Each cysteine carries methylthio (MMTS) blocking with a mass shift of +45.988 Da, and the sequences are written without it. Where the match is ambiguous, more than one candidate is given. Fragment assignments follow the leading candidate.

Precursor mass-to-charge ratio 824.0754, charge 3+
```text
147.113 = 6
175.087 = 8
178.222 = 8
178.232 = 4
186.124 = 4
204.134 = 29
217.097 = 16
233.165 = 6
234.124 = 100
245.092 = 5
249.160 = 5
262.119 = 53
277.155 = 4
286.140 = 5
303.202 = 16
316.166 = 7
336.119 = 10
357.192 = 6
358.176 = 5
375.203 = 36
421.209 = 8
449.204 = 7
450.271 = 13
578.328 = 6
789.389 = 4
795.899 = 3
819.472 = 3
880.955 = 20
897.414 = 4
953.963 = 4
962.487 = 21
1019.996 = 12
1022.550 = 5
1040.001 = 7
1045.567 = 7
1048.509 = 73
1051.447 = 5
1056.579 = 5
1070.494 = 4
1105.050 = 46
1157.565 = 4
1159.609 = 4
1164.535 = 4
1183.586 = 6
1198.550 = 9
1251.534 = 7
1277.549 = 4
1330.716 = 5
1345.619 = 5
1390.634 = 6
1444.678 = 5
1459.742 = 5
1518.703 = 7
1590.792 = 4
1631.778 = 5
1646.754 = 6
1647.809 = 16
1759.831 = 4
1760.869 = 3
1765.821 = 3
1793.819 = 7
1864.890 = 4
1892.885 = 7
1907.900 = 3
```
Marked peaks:
147.113 → y1
186.124 → y2-H2O
204.134 → y2
234.124 → a2
245.092 → b2-NH3
249.160 → int. YI-CO
262.119 → b2
277.155 → int. YI
286.140 → int. IGD
303.202 → y3
336.119 → int. GDY
357.192 → b3-H2O
358.176 → b3-NH3
375.203 → b3
449.204 → int. IGDY
450.271 → y4
578.328 → y5
795.899 → y13++
819.472 → y7
880.955 → y15++
953.963 → y16-NH3++
962.487 → y16++
1019.996 → y17++
1040.001 → y18-NH3++
1045.567 → y9
1048.509 → y18++
1105.050 → y19++
1251.534 → b11-H2O
1330.716 → y11
1459.742 → y12
1590.792 → y13
1647.809 → y14
1864.890 → a16
1892.885 → b16
Best hit: NFIGDYIGMEERPELQQFVGK (confidence 99%)
PTMs: none
Molecular formula: C111H168N28O34S
Calculated monoisotopic mass: 2469.1998 Da
Mass error: +1.8 ppm
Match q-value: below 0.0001
From protein: Unconventional myosin-Ie (Myo1e, E9Q634)
Residues: 740-760
Species: Mus musculus

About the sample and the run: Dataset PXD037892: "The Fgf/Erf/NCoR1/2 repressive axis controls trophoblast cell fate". Organism: Mus musculus. Conditions of this sample: strain: TSGFP trophoblast stem cell line; material: trophoblast stem cells; genotype: Tbl1x-3xFlag overexpression; treatment: PD0325901; dose: 3 µM; extract: anti-FLAG co-immunoprecipitation of nuclear extract, on-bead digest; method: Orbitrap Fusion Lumos. Peptides were produced with trypsin as the protease. The fragments were produced by HCD.